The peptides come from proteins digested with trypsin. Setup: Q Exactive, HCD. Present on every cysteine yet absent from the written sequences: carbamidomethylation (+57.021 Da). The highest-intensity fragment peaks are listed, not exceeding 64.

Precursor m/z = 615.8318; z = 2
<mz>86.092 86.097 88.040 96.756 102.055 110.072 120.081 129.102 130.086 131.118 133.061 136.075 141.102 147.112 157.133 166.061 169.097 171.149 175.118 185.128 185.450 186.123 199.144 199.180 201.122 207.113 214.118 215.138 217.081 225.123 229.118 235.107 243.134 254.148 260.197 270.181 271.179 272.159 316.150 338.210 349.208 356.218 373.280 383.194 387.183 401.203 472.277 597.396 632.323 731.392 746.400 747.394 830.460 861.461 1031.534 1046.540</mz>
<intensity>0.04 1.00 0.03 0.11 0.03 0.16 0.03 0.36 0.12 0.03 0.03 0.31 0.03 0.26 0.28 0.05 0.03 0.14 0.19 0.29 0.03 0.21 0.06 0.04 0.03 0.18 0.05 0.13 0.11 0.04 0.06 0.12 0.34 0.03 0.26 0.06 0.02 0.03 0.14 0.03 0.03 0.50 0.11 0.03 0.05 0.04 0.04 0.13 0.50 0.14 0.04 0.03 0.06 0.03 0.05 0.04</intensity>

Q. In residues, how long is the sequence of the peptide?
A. 12 residues in total.

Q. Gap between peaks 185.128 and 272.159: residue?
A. A residue mass of 87.032, that of serine (S), matches the observed gap of 87.031.

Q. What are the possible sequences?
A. IASEVVPGETTK, 99%

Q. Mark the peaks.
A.
86.10	immonium L/I
632.32	y6
129.10	y1-H2O
185.13	b2
157.13	a2
147.11	y1
731.39	y7
316.15	internal-SEV
130.09	y1-NH3
830.46	y8
1046.54	y10
401.20	b4
272.16	b3
349.21	y3
254.15	b3-H2O
383.19	b4-H2O
102.06	immonium E

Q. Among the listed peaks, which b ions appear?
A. b2, b3 and b4.